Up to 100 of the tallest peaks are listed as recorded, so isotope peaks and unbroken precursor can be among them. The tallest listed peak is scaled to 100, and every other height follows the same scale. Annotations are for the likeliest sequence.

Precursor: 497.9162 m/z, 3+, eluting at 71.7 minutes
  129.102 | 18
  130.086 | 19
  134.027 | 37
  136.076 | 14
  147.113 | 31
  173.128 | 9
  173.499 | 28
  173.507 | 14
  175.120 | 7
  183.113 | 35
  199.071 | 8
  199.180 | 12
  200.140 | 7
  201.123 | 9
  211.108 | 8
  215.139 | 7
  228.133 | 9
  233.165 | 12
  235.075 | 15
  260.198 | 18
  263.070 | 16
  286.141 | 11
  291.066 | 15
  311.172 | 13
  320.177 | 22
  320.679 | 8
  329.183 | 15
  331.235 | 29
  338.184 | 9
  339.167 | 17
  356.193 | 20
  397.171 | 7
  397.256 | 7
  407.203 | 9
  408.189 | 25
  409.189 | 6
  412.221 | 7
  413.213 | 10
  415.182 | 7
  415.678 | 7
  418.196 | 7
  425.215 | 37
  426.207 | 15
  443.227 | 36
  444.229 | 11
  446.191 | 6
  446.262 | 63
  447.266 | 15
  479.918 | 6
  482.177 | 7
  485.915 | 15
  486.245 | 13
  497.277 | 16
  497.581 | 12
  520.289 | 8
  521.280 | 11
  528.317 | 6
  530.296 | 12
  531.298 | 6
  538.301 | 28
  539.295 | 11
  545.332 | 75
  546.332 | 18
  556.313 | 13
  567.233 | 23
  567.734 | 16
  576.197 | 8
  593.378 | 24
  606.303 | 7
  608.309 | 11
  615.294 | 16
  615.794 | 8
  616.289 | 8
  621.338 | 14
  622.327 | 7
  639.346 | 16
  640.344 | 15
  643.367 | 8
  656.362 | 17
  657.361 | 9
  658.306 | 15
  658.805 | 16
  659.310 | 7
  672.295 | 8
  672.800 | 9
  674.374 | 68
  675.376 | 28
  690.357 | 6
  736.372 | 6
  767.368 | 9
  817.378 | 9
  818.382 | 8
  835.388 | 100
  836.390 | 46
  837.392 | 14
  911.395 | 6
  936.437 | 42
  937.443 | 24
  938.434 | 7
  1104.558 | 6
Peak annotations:
147.113  y1 +K
260.198  y2 +L
331.235  y3 +A
446.262  y4 +D
545.332  y5 +V
674.374  y6 +E
835.388  y7 +C[Carboxymethyl]
418.196  y7^2
936.437  y8 +T
228.133  b2 +QV
356.193  b3 +Q
443.227  b4 +S
556.313  b5 +L
129.102  y1-18
130.086  y1-17
656.362  y6-18
817.378  y7-18
211.108  b2-17
338.184  b3-18
339.167  b3-17
425.215  b4-18
538.301  b5-18
639.346  b6-18
200.140  a2
528.317  a5
173.128  SL-28 internal
183.113  SL-18 internal
201.123  SL internal
215.139  LT internal
235.075  TC[Carboxymethyl]-28 internal
263.070  TC[Carboxymethyl] internal
286.141  VDA internal
291.066  C[Carboxymethyl]E internal
311.172  QSL-18 internal
329.183  QSL internal
415.182  EVDA internal
444.229  b4 13C
447.266  y4 13C
546.332  y5 13C
657.361  y6-18 13C
675.376  y6 13C
818.382  y7-18 13C
836.390  y7 13C
837.392  y7 13C2
937.443  y8 13C
Proposed peptide: QVQSLTC[Carboxymethyl]EVDALK, probability 99%
Modified residues: carboxymethylation on C7; Calculated mass: 1490.7287 Da; Explained intensity: 62%; Bonds covered: 11 of 12; Precursor neutral mass: 1490.727 Da; Order not shown by the fragments: Q1-V2

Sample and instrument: The sample was taken from Sus scrofa. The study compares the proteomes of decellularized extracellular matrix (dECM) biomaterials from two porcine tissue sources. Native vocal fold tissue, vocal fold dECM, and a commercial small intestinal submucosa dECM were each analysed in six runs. Sample details: material: vocal fold; treatment: decellularized. The digestion used trypsin. Mass spectrometer used: Orbitrap Fusion.